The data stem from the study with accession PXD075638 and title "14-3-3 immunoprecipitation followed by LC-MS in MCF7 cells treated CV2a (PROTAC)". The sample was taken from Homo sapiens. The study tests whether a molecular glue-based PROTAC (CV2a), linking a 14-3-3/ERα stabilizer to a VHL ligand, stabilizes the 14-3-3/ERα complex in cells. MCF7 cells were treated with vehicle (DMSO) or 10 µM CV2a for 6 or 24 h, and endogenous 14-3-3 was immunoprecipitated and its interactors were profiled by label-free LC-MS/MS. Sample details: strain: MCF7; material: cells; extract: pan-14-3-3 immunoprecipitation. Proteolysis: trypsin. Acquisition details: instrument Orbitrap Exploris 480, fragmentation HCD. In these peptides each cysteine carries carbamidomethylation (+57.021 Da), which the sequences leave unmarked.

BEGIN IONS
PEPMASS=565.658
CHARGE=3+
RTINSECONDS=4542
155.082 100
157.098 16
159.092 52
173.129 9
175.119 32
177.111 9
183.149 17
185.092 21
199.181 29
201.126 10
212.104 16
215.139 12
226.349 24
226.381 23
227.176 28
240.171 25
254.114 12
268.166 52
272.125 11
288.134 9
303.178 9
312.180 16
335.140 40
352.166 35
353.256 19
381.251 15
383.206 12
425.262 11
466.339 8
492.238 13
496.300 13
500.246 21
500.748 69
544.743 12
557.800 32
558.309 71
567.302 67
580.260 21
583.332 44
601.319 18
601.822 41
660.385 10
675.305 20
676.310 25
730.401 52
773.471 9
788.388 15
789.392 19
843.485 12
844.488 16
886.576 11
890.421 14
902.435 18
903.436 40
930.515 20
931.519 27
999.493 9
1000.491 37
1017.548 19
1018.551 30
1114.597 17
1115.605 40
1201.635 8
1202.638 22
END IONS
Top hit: GPILLSPSSLFSALHR
ID confidence: 50%
Close rivals: GPLLLSPSSLFSALHR, probability 50%
The sequence fits with Ile and with Leu.
Assignments for the first candidate: [(175.119, "y1"), (312.180, "y2"), (425.262, "y3"), (496.300, "y4"), (583.332, "y5"), (730.401, "y6"), (843.485, "y7"), (930.515, "y8"), (1017.548, "y9"), (1114.597, "y10"), (557.800, "y10^2+"), (1201.635, "y11"), (601.319, "y11^2+"), (155.082, "b2"), (268.166, "b3"), (381.251, "b4"), (240.171, "a3"), (353.256, "a4"), (254.114, "internal SPS-H2O"), (272.125, "internal SPS")]